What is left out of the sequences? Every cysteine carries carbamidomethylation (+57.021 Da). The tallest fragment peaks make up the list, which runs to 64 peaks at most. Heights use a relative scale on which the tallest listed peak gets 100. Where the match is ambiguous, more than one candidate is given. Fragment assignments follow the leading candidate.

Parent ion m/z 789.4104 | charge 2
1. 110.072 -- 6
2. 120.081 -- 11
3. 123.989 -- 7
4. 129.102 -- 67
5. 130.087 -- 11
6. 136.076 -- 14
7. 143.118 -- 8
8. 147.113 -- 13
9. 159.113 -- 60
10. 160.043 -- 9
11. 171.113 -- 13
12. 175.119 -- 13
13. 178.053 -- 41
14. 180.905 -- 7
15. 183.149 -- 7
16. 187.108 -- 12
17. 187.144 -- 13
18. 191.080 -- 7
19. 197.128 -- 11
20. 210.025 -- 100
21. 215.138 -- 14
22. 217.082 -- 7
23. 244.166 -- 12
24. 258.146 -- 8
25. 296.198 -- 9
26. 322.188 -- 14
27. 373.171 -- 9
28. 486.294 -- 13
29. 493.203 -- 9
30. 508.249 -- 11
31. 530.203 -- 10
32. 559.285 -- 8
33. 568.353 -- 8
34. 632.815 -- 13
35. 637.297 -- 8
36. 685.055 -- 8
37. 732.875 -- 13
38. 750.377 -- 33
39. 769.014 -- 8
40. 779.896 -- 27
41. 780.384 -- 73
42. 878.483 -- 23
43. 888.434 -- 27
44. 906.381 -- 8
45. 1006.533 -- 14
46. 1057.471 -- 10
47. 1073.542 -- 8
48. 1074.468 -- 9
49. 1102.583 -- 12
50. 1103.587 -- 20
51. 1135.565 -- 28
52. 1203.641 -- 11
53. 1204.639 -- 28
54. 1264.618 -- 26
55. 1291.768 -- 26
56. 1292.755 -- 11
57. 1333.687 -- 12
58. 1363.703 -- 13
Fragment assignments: 175.119: y1 +R, 322.188: y2 +F, 508.249: y4 +GE, 637.297: y5 +E, 750.377: y6 +L, 878.483: y7 +K, 1006.533: y8 +Q, 1135.565: y9 +E, 1264.618: y10 +E, 632.815: y10++, 1363.703: y11 +V, 732.875: y12++ +T, 215.138: b2 +LT, 559.285: y9-H2O++, 197.128: b2-H2O, 296.198: b3-H2O, 187.144: a2, 120.081: Imm-F
Candidate: LTVEEQKLEGEFR, probability 99%
Elemental formula: C69H112N18O24
Calculated mass: 1576.8097 Da
Intensity explained: 27%
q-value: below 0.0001
From protein: ATP-binding cassette sub-family D member 3 (Abcd3, Q9VWC8)
Residues whose order the peaks leave open: G10-E11

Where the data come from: Sample species: Drosophila melanogaster. Sample details: material: whole larvae lysate; extract: anti-Myc immunoprecipitation. Cleavage enzyme: trypsin. The experiment used Q Exactive as its mass spectrometer.